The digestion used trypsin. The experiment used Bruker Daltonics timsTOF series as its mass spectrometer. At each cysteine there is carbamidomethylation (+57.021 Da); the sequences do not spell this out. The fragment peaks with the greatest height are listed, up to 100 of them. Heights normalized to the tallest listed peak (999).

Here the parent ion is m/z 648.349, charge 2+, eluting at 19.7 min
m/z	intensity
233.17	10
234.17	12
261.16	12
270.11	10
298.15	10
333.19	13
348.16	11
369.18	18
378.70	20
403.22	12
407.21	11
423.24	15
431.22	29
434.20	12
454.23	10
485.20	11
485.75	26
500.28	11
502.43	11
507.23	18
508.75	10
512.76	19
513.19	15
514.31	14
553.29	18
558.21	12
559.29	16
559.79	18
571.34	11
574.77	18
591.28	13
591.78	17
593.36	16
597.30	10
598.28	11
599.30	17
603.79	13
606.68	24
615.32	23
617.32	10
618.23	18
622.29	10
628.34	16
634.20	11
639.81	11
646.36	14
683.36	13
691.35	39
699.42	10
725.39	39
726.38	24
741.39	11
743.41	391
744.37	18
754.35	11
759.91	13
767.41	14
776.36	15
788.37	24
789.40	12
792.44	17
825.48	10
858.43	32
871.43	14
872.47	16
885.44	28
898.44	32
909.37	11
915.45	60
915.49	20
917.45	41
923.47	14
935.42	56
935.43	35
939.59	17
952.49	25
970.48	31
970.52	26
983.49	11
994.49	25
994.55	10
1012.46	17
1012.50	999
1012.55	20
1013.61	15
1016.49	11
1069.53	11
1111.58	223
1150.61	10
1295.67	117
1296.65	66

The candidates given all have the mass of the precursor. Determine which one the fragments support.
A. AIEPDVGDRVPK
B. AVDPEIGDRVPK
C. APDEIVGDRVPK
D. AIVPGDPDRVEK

The answer is D. b and y ions matched to peaks: 1 for A, 0 for B, 0 for C and 7 for D.

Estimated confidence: secure
Peak assignments: 1012.50 (y9+); 743.41 (y6+); 1111.58 (y10+); 915.45 (y8+); 725.39 (y6-H2O+); 858.43 (y7+); 898.44 (y8-NH3+); 994.49 (y9-H2O+); 726.38 (y6-NH3+); 553.29 (b6+); 628.34 (y5-H2O+); 514.31 (y4-NH3+); 646.36 (y5+); 597.30 (internal PDRVE)